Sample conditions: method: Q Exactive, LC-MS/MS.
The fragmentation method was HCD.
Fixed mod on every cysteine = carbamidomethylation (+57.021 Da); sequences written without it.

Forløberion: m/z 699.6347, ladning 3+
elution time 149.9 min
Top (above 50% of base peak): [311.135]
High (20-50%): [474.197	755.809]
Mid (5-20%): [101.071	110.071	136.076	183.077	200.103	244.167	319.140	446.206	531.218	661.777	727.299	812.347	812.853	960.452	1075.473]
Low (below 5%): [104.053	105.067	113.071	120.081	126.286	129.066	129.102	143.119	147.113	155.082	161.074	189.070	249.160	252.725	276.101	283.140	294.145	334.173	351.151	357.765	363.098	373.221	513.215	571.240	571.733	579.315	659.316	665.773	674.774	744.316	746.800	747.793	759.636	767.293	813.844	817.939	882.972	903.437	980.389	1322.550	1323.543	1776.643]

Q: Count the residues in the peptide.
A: It contains 18 residues.

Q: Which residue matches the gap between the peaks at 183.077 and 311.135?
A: That is a gap of 128.058, so it matches glutamine (Q) (residue mass 128.059).

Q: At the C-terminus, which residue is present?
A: Tyrosine (Y).

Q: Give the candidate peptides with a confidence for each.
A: [Gln->pyro-Glu]-QAQYLGMSCDGPFKPDHY - 99%

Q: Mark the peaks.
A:
  319.140 y2
  531.218 y4
  659.316 y5
  903.437 y7
  960.452 y8
  1322.550 y11
  661.777 y11++
  727.299 y12++
  755.809 y13++
  812.347 y14++
  183.077 b2
  311.135 b3
  474.197 b4
  513.215 y4-H2O
  746.800 y13-H2O++
  155.082 a2
  283.140 a3
  446.206 a4
  161.074 internal-GM-CO
  189.070 internal-GM
  200.103 internal-AQ
  276.101 internal-GMS
  363.098 internal-SCD
  373.221 internal-PFK
  101.071 Imm-Q
  104.053 Imm-M
  110.071 Imm-H
  120.081 Imm-F
  136.076 Imm-Y
  812.853 y14++ isotope
  1323.543 y11 isotope

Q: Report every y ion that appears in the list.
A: y2, y4, y5, y7, y8, y11, y12, y13 and y14.

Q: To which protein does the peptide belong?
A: Adenosylhomocysteinase (AHCY, P23526), residues 413 to 430.

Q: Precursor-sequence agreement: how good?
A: Theoretical m/z 699.6329; mass error +2.6 ppm.

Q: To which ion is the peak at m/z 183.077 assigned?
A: For m/z 183.077, the assignment is b2: the first 2 residues (QA), charge 1+.